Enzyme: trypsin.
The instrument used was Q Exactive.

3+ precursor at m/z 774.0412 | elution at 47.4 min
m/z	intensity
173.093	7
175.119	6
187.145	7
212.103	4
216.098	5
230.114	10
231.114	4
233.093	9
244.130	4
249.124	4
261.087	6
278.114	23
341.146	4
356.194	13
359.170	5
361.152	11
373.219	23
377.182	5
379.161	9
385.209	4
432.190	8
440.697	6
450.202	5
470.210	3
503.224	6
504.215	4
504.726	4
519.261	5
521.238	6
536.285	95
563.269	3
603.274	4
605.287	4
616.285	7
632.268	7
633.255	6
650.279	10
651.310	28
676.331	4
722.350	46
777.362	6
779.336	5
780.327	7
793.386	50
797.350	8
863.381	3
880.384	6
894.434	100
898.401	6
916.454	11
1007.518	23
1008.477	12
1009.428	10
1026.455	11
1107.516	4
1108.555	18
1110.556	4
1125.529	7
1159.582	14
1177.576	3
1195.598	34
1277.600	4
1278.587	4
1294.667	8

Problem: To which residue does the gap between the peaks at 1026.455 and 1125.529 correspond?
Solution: The distance between the peaks is 99.074, which fits the residue mass of valine (V), 99.068.

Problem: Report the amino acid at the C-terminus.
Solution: Residue: arginine (R).

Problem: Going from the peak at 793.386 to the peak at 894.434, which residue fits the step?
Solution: The spacing comes out at 101.048. That corresponds to threonine (T), residue mass 101.048.

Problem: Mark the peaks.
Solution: 894.434: y8+, 536.285: y4+, 793.386: y7+, 722.350: y6+, 1195.598: y11+, 651.310: y5+, 278.114: b2+, 373.219: y3+, 1007.518: y9+, 356.194: y3-NH3+, 361.152: b3-H2O+, 1026.455: b9+, 230.114: int TQ, 650.279: b6+, 1009.428: b9-NH3+, 379.161: b3+, 432.190: b4-H2O+, 1294.667: y12+, 797.350: b7+, 173.093: int TA, 780.327: b7-NH3+, 632.268: b6-H2O+, 1125.529: b10+, 175.119: y1+, 521.238: b5+, 633.255: b6-NH3+, 503.224: b5-H2O+, 880.384: b8-H2O+, 261.087: b2-NH3+, 898.401: b8+, 377.182: int FTQ, 450.202: b4+, 216.098: int NT, 359.170: int FTQ-H2O, 519.261: y4-NH3+, 779.336: b7-H2O+, 1107.516: b10-H2O+, 504.215: b5-NH3+, 249.124: int FT, 231.114: int FT-H2O, 212.103: int TQ-H2O, 244.130: int TAA

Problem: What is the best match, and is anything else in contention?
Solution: YNTAAEFTQVSTITAADYPTR
Estimated probability: 99%
Other candidates: nothing close

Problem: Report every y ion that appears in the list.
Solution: y1, y3, y4, y5, y6, y7, y8, y9, y11 and y12.

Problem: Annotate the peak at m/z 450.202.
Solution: At m/z 450.202: b4+, corresponding to the first 4 residues (YNTA), charge 1+.